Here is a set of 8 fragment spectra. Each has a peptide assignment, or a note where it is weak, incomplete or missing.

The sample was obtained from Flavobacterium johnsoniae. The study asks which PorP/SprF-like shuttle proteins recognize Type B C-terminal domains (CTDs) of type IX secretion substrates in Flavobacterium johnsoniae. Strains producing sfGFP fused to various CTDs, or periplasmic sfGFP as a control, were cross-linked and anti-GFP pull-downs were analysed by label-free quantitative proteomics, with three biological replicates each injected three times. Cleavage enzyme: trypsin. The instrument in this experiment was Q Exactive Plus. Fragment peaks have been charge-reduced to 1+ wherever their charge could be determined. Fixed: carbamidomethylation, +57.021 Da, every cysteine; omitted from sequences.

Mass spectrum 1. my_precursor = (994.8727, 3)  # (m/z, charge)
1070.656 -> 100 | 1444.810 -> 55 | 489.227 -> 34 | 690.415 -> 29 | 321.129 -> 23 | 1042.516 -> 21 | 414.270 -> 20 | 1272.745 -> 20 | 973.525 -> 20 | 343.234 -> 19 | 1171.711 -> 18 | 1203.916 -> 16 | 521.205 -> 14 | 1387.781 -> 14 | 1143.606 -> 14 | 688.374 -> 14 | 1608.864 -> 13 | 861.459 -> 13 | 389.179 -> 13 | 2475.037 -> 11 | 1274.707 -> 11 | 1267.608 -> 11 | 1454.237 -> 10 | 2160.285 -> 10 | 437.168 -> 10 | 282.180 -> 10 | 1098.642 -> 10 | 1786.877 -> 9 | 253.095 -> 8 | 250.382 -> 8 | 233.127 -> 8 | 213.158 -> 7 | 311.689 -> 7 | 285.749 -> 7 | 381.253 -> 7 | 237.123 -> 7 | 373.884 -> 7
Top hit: KLANTTSSGISTITYGDTTPALVYIAPVK
Match confidence: 90%
Lower-ranked matches: none
Precursor error: +0.1 ppm | Protein: Hypothetical lipoprotein (Fjoh_0405, A5FMX3) | Species: Flavobacterium johnsoniae | Order taken from the database: K1-I10, S11-I13, P20-V23, Y24-I25, P27-K29
Peak annotations:
ion	m/z
y3	343.23
y4	414.27
y6	690.42
y10	1070.66
y11	1171.71
y12	1272.75
y13	1387.78
y14	1444.81
b10	973.53
b13	1274.71
b14 2+	688.37
b12-H2O	1143.61
LV internal	213.16
PAL internal	282.18
TYGD internal	437.17

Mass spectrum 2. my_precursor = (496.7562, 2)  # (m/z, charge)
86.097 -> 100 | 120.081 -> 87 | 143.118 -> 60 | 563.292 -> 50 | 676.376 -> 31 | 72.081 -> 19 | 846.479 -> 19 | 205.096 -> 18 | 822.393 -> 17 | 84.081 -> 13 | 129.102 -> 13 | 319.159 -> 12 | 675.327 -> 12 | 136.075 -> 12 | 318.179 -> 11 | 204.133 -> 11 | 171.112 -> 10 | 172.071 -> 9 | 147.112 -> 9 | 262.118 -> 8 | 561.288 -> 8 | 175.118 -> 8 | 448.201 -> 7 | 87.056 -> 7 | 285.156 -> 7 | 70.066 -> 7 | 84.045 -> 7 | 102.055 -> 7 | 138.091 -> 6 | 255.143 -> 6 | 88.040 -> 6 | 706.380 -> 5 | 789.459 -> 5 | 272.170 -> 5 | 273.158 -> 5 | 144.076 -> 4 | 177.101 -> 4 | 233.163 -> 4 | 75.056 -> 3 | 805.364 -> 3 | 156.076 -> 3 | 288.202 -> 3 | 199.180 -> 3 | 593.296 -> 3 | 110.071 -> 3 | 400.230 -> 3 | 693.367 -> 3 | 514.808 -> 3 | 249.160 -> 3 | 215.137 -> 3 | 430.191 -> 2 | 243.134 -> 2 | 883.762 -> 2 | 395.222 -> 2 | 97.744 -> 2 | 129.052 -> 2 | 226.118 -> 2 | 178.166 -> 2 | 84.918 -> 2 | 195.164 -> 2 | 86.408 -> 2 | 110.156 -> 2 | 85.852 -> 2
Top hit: GIFNLEN(deam)GK
Match confidence: 99%
Lower-ranked matches: none
Precursor error: +0.4 ppm | Protein: Alpha-1,2-mannosidase, putative (SAMN05444388_105105, A0A1M5NS02) | Species: Flavobacterium johnsoniae | Order taken from the database: G1-I2
Peak annotations:
ion	m/z
y1	147.11
y2	204.13
y3	319.16
y4	448.20
y5	561.29
y6	675.33
y7	822.39
b2	171.11
b3	318.18
y1-H2O	129.10
y4-H2O	430.19
y7-NH3	805.36
a2	143.12
LE-CO internal	215.14
LE internal	243.13
FN internal	262.12
immonium E-H2O	84.05
immonium K-NH3	84.08
immonium L/I	86.10
immonium N	87.06
immonium E	102.06
immonium F	120.08

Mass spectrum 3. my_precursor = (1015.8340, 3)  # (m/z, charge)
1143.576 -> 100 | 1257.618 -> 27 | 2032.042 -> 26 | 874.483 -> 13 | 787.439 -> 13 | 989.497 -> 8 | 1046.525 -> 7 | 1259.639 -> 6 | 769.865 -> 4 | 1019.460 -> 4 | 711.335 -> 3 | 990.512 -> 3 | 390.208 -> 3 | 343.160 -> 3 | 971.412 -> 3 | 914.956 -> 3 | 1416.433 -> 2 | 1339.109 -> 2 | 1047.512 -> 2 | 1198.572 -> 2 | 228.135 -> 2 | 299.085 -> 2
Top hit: NLDQSGIQSFIQTDAAVNPGN(deam)SGGALVNTR
Match confidence: 90%
Lower-ranked matches: none
Precursor error: +0.1 ppm | Order taken from the database: N1-L2, Q4-V17, G23-V27, N28-R30
Peak annotations:
ion	m/z
y3	390.21
y8	787.44
y9	874.48
y10	989.50
y11	1046.53
y12	1143.58
y13	1257.62
b2	228.14
b3	343.16
b7-NH3	711.34

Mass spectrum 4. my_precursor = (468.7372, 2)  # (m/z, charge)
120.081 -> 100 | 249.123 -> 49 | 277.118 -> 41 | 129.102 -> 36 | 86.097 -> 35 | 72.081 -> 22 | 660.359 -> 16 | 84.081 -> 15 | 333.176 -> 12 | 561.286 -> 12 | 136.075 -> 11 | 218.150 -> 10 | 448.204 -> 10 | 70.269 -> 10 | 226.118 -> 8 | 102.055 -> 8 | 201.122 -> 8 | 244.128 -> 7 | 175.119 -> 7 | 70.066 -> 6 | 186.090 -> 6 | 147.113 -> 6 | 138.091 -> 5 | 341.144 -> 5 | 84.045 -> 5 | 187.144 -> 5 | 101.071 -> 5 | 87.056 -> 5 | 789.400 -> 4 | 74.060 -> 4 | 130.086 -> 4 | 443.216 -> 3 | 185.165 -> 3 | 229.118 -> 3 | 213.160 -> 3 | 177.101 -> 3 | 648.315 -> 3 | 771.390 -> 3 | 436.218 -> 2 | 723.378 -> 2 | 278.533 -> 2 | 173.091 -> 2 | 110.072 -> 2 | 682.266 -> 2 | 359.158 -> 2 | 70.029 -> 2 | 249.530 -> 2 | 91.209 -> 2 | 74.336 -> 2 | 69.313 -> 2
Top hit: FEVLDDKA
Match confidence: 99%
Lower-ranked matches: none
Precursor error: -0.2 ppm | Protein: SprB (sprB, A1E5U5) | Species: Flavobacterium johnsoniae | Order taken from the database: K7-A8
Peak annotations:
ion	m/z
y2	218.15
y3	333.18
y4	448.20
y5	561.29
y6	660.36
y7	789.40
b2	277.12
y2-NH3	201.12
y7-H2O	771.39
a2	249.12
VL-CO internal	185.17
VL internal	213.16
EV internal	229.12
DK internal	244.13
DDK internal	359.16
VLDD internal	443.22
immonium V	72.08
immonium E-H2O	84.05
immonium K-NH3	84.08
immonium L/I	86.10
immonium E	102.06
immonium F	120.08

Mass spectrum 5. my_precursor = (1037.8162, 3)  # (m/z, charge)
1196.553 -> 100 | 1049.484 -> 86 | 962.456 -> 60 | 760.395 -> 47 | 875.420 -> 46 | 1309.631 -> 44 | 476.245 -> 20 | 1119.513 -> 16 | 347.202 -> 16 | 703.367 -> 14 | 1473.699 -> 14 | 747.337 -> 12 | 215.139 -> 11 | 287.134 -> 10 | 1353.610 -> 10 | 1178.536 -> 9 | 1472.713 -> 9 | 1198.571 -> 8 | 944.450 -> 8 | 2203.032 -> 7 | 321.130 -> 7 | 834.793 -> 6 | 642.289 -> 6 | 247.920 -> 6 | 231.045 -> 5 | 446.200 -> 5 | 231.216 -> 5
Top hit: TLAGPTWNDYYASAQYLFSSN(deam)GNIETAR
Match confidence: 90%
Lower-ranked matches: none
Precursor error: +0.3 ppm | Protein: DUF2911 domain-containing protein (Fjoh_2778, A5FG64) | Species: Flavobacterium johnsoniae | Order taken from the database: T1-L2, A3-Y10, Y11-A12, S13-Q15, N23-I24, T26-R28
Peak annotations:
ion	m/z
y3	347.20
y4	476.25
y6	703.37
y7	760.40
y8	875.42
y9	962.46
y10	1049.48
y11	1196.55
y12	1309.63
y13	1472.71
b2	215.14
b10	1119.51
b12	1353.61
y9-H2O	944.45
y11-H2O	1178.54
SAQ internal	287.13

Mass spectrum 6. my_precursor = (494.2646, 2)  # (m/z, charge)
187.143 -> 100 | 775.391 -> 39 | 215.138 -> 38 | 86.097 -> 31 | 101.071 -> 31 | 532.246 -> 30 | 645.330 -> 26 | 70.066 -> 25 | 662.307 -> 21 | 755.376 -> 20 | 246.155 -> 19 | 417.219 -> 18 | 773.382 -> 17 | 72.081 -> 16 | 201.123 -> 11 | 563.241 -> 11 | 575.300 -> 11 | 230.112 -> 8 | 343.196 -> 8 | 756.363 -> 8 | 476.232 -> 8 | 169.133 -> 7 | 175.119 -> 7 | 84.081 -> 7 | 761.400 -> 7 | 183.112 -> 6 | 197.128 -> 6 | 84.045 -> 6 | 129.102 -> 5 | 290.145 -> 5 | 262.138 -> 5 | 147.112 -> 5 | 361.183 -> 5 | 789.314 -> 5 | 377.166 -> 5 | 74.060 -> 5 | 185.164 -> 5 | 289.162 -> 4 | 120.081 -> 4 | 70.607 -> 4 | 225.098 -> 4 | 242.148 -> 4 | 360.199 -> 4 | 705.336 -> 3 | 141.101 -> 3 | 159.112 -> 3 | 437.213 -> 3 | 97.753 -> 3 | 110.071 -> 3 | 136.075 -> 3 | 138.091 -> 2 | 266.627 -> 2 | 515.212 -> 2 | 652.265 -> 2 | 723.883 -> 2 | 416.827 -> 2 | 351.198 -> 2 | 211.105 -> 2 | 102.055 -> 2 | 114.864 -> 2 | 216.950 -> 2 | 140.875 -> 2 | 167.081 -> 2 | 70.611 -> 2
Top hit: TLQLN(deam)GAGGR
Match confidence: 99%
Lower-ranked matches: none
Precursor error: +0.1 ppm | Order taken from the database: T1-L2
Peak annotations:
ion	m/z
y1	175.12
y3	289.16
y4	360.20
y5	417.22
y6	532.25
y6 2+	266.63
y7	645.33
y8	773.38
b2	215.14
b3	343.20
y8-NH3	756.36
b2-H2O	197.13
a1	74.06
a2	187.14
LQ internal	242.15
immonium Q-NH3	84.05
immonium L/I	86.10
immonium Q	101.07

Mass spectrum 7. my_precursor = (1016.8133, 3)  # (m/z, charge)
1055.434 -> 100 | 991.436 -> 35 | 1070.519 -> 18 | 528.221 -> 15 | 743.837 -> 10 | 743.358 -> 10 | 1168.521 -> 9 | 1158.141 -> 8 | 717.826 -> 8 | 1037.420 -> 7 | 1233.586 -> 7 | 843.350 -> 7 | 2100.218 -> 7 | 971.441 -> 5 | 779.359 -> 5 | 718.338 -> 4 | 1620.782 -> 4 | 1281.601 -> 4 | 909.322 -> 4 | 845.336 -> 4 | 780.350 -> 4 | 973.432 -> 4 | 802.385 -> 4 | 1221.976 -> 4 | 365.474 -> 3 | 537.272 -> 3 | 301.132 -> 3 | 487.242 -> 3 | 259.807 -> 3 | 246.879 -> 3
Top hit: GAGASATGGIGGNVYNSSVFLLPN(deam)GM(ox)VDYDK
Match confidence: 90%
Lower-ranked matches: none
Precursor error: -0.1 ppm | Protein: TonB-dependent Receptor Plug Domain (SAMN05444388_10978, A0A1M5S0F2) | Species: Flavobacterium johnsoniae | Order taken from the database: G1-I10, G11-N13, N16-V19, P23-N24, G25-K31
Peak annotations:
ion	m/z
y7	843.35
y9	1055.43
y9 2+	528.22
y10	1168.52
y11	1281.60
b10	743.36
b13	971.44
b14	1070.52
b15	1233.59
b19	1620.78
y7-CH4SO	779.36
y9-CH4SO	991.44
y9-H2O	1037.42

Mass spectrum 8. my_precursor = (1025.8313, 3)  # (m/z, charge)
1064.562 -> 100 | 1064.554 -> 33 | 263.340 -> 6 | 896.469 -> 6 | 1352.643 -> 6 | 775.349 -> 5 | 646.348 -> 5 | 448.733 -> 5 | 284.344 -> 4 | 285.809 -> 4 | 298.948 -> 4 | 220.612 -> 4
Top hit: AALDAGAATFM(ox)NSFNDINGIPATGNAHLQR as its M+1 isotope
Match confidence: 60%
Lower-ranked matches: none
Peak annotations:
ion	m/z
y8	896.47
y8 2+	448.73
y10	1064.56
y26 2+	1352.64